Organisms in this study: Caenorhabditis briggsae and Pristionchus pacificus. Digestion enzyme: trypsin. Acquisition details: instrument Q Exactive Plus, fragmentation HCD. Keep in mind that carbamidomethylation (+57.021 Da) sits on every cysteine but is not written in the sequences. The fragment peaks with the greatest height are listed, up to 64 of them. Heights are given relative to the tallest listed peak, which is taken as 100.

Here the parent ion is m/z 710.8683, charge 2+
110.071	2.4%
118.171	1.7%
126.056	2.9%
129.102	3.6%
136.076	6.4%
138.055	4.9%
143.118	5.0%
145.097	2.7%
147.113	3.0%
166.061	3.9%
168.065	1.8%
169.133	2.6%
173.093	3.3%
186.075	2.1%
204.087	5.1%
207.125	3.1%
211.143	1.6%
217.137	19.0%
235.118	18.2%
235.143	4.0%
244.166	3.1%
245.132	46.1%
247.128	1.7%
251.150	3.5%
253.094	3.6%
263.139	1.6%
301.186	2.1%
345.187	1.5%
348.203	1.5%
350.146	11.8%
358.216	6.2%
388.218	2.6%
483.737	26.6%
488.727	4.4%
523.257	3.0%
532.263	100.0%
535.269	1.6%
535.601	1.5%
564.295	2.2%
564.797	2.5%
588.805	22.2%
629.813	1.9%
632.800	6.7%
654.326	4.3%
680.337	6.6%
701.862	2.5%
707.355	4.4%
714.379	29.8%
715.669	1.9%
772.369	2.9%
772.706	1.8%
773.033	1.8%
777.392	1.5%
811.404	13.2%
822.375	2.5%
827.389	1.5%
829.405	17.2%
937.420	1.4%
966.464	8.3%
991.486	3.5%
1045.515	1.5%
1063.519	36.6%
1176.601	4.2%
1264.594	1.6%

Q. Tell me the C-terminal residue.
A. Lysine, symbol K.

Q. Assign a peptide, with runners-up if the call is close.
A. IMLPHDPTGASGPK (0.99)

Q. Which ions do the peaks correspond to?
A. y1 = 147.113; y2 = 244.166; y3 = 301.186; y4 = 388.218; y8 = 714.379; y9 = 829.405; y10 = 966.464; y10++ = 483.737; y11 = 1063.519; y11++ = 532.263; y12 = 1176.601; y12++ = 588.805; y13++ = 654.326; b2 = 245.132; b3 = 358.216; b6 = 707.355; y1-H2O = 129.102; y11-H2O = 1045.515; y11-H2O++ = 523.257; a2 = 217.137; parent-H2O++ = 701.862; internal PH-CO = 207.125; internal LP = 211.143; internal PH = 235.118; internal HD = 253.094; internal LPH = 348.203; internal PHD = 350.146; Imm-H = 110.071